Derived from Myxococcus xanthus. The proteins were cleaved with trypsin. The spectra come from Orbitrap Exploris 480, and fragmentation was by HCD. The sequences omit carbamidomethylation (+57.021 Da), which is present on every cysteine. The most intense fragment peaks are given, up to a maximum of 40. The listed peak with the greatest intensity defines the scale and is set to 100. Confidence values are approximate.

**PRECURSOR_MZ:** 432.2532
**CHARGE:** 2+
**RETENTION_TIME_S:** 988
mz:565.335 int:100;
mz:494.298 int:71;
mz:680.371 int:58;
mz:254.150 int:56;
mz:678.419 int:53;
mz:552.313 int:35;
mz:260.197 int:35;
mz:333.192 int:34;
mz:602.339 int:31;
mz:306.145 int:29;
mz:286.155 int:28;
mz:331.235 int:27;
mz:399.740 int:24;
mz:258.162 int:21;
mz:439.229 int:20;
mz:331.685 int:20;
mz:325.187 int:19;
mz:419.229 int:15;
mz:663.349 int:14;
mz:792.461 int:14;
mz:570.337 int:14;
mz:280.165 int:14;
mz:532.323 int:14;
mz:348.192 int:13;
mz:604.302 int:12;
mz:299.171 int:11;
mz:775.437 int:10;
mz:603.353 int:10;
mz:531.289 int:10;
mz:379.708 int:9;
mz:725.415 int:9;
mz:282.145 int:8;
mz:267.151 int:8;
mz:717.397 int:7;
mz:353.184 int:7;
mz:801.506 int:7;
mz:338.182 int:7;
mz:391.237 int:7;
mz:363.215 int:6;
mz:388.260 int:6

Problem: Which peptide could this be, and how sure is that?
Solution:
1. ANIAYALK (prob. 0.99)

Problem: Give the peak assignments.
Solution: 260.20 -> y(2), 331.24 -> y(3), 494.30 -> y(4), 565.34 -> y(5), 678.42 -> y(6), 792.46 -> y(7), 299.17 -> b(3), 717.40 -> b(7), 775.44 -> y(7)-NH3, 282.15 -> b(3)-NH3, 353.18 -> b(4)-NH3, 306.15 -> internal AYA, 348.19 -> internal IAY, 419.23 -> internal IAYA